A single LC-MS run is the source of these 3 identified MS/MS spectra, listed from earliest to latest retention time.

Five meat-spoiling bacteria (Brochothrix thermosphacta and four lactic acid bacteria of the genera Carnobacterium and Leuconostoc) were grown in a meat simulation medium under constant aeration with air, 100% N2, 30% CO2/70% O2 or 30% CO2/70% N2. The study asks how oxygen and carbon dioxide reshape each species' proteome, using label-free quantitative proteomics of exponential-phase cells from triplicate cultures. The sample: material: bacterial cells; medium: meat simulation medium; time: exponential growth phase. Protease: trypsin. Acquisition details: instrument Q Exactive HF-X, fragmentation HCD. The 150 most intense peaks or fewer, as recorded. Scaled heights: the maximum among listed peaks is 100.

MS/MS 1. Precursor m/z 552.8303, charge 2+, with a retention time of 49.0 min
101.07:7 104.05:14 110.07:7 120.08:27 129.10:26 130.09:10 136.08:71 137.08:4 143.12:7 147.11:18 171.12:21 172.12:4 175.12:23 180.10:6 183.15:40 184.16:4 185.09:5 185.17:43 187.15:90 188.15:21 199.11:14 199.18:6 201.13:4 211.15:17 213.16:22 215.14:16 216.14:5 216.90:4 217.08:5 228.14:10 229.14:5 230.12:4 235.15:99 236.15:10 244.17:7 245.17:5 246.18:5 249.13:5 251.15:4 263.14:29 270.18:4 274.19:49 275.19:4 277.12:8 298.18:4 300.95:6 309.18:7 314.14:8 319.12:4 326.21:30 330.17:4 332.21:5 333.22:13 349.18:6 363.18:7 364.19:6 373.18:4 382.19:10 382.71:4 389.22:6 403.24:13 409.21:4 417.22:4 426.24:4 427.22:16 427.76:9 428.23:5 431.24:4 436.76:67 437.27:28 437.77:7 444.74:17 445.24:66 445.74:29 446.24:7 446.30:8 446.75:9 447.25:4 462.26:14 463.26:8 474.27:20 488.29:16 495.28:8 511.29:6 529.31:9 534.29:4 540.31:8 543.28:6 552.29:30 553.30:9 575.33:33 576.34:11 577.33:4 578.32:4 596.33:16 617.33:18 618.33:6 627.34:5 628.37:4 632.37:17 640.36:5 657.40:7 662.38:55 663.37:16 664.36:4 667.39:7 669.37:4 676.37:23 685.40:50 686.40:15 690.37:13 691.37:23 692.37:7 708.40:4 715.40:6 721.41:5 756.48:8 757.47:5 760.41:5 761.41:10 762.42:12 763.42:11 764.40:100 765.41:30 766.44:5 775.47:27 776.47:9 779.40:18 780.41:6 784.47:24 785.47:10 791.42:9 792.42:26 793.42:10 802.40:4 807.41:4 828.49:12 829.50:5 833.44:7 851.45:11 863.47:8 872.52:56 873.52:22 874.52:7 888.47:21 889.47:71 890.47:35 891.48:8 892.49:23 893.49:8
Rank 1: VIIM[Oxidation]GILSDK (prob. 90%)
Ion assignments:
147.11  y1
349.18  y3
462.26  y4
632.37  y6
779.40  y7
892.49  y8
213.16  b2
756.48  b7
129.10  y1-H2O
130.09  y1-NH3
445.24  y4-NH3
715.40  y7-CH4SO
828.49  y8-CH4SO
185.17  a2
104.05  imm M
463.26  y4 isotope
780.41  y7 isotope
829.50  y8-CH4SO isotope
893.49  y8 isotope

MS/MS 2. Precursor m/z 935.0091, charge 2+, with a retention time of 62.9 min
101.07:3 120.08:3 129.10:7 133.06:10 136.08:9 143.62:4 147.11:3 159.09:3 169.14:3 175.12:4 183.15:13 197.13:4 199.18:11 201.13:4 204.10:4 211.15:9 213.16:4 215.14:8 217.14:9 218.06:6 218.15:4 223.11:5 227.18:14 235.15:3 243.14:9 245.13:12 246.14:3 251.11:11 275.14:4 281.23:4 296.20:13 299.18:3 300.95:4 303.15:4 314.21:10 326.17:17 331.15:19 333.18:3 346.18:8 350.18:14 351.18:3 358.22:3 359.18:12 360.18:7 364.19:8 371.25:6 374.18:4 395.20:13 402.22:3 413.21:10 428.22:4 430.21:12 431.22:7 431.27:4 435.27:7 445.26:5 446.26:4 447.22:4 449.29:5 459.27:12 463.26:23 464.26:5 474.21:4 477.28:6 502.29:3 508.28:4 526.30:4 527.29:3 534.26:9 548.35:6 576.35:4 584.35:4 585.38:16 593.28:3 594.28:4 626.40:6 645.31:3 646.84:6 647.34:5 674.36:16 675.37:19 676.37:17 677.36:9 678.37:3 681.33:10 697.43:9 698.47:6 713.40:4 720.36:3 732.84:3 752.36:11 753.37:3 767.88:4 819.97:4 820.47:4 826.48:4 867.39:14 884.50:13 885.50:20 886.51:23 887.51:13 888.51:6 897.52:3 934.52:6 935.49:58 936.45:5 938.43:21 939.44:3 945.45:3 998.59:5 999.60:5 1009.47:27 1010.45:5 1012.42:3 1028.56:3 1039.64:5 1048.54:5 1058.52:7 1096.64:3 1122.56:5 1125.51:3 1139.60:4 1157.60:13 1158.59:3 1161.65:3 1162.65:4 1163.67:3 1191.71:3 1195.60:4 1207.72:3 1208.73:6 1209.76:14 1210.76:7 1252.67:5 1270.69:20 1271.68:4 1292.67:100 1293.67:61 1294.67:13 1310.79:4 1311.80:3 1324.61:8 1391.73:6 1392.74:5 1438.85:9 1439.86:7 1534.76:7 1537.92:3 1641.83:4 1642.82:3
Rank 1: ILSYVPFISQSMMPVR at M+1 (prob. 90%)
Ion assignments:
175.12  y1
371.25  y3
502.29  y4
720.36  y6
1048.54  y9
1195.60  y10
1292.67  y11
646.84  y11++
1391.73  y12
1641.83  y14
227.18  b2
314.21  b3
477.28  b4
576.35  b5
296.20  b3-H2O
459.27  b4-H2O
199.18  a2
449.29  a4
548.35  a5
346.18  int(LSY-H2O)
350.18  int(SYV)
358.22  int(PFI)
364.19  int(LSY)
463.26  int(LSYV)
101.07  imm Q
120.08  imm F
136.08  imm Y
351.18  int(SYV) isotope
464.26  int(LSYV) isotope
647.34  y11++ isotope
1293.67  y11 isotope
1294.67  y11 2nd isotope
1392.74  y12 isotope
1642.82  y14 isotope

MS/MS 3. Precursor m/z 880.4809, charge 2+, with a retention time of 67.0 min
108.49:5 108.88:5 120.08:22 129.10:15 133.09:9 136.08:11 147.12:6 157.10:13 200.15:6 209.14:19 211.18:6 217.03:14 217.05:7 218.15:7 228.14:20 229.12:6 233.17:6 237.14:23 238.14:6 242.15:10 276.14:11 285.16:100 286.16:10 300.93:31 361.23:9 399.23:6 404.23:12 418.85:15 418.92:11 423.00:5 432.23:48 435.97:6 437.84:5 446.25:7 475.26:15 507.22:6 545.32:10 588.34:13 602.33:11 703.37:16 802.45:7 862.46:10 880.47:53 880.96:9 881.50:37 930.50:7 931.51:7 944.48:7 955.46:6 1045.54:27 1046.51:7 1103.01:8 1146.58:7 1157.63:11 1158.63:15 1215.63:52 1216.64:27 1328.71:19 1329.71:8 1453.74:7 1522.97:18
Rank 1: [Carbamyl]-LAGFIGLDQVDIQEAK (prob. 90%)
Ion assignments:
147.12  y1
218.15  y2
475.26  y4
588.34  y5
703.37  y6
802.45  y7
930.50  y8
1045.54  y9
1158.63  y10
1215.63  y11
1328.71  y12
157.10  b1
228.14  b2
285.16  b3
432.23  b4
545.32  b5
602.33  b6
129.10  a1
404.23  a4
229.12  int(LD)
242.15  int(IQ)
276.14  int(AGF)
399.23  int(IGLD)
120.08  imm F
286.16  b3 isotope
931.51  y8 isotope
1216.64  y11 isotope
1329.71  y12 isotope